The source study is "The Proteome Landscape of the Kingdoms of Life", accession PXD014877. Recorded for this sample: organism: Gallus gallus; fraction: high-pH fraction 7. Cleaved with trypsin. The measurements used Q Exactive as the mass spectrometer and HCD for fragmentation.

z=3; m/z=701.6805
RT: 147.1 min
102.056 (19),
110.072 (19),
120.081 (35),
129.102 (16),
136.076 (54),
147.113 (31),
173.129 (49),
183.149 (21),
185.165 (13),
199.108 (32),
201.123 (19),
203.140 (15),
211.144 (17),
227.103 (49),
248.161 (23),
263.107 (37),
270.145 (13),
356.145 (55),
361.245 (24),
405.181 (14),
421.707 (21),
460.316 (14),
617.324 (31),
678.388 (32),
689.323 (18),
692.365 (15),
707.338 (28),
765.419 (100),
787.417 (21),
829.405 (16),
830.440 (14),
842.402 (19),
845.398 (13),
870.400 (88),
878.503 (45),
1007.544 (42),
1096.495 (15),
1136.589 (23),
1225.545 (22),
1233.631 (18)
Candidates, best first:
1. GETK[Carbamidomethyl]SFYPEEISSMVLTK 0.60
2. [Carbamidomethyl]-GETKSFYPEEISSMVLTK 0.05
3. GE[Carbamidomethyl]TKSFYPEEISSMVLTK 0.05
Localization is not certain.
Measured neutral mass: 2102.020 Da
Fragment ions, assuming the first: 102.056 -> E immonium; 120.081 -> F immonium; 129.102 -> y1-H2O; 136.076 -> Y immonium; 147.113 -> y1; 173.129 -> int(IS-CO); 199.108 -> int(PE-CO); 201.123 -> int(IS); 227.103 -> int(PE); 248.161 -> y2; 356.145 -> int(PEE); 361.245 -> y3; 405.181 -> int(SSMV); 460.316 -> y4; 617.324 -> y11++; 678.388 -> y6; 689.323 -> b6-H2O; 707.338 -> b6; 765.419 -> y7; 842.402 -> a7; 870.400 -> b7; 878.503 -> y8; 1007.544 -> y9; 1096.495 -> b9; 1136.589 -> y10; 1225.545 -> b10; 1233.631 -> y11